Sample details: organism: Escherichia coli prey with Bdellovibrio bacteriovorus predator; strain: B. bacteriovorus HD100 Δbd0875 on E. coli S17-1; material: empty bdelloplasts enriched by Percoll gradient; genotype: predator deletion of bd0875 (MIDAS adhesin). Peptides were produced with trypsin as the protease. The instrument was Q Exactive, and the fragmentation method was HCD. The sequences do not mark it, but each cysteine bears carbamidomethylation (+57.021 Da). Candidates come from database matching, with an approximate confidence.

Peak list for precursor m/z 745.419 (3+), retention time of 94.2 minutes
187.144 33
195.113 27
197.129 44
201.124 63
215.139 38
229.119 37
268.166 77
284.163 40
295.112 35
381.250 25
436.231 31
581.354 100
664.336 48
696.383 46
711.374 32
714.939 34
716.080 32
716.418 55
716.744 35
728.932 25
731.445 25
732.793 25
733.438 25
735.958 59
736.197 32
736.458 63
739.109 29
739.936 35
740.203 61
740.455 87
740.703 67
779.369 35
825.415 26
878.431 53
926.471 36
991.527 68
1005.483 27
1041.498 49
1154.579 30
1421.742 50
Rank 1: LTSIAITLPGIIDTEN[+0.9840]GIVHR
Assignment confidence: fairly confident
Calculated monoisotopic mass: 2233.2318 Da | Explained intensity: 35%
Ion assignments:
a2 187.14
b2-H2O 197.13
b2 215.14
int LPG 268.17
b3-H2O 284.16
int LPGI 381.25
y5 581.35
y6 696.38
y13++ 711.37
y8 926.47
y9 1041.50
y10 1154.58
y13 1421.74